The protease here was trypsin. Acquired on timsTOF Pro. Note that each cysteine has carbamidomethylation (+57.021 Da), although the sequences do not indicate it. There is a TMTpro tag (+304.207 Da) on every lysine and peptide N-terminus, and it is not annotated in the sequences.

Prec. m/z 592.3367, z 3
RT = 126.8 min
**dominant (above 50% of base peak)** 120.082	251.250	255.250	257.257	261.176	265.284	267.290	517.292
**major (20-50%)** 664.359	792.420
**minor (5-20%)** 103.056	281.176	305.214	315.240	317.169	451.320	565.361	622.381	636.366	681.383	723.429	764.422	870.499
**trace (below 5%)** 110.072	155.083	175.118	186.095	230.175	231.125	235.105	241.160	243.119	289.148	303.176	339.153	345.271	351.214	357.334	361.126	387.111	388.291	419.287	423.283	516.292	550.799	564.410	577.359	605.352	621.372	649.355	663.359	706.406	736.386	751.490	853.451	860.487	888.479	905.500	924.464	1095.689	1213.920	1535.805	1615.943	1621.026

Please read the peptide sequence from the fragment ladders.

Neutral precursor mass: 1773.988 Da, from m/z 592.3367 at charge 3+.

y ladder (C-terminus first), start = water + proton (19.018):
y1 451.320: +432.302 = K(+304.21)
y2 565.361: +114.041 = N
y3 622.381: +57.020 = G
y4 723.429: +101.048 = T
y5 870.499: +147.070 = F
What is left from the last y ion to MH+: 904.50 = an unassigned stretch

b ladder from the N-terminus, baseline proton = 1.007:
b2 517.292: +516.285 = a gap (could be D + P, after taking off the terminal +304.21, in either order)
b3 664.359: +147.067 = F
b4 792.420: +128.061 = Q
b5 905.500: +113.080 = L/I

What the steps support is <gap 516.285>FQLFTGNK; they leave the rest open. Leu and Ile weigh the same, so both are written L.

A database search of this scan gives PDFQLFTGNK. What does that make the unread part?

516.285 = [TMTpro]-PD (calculated 516.287)
Its calculated mass is 1773.991 Da, and the precursor gives 1773.988.

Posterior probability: 0.99
What each peak is: y1 (451.320), y2 (565.361), y3 (622.381), y4 (723.429), y5 (870.499), b2 (517.292), b3 (664.359), b4 (792.420), b5 (905.500), y3-NH3 (605.352), y4-NH3 (706.406), b5-NH3 (888.479), a3 (636.366), a4 (764.422), Imm-F (120.082), cleaved tag (305.214)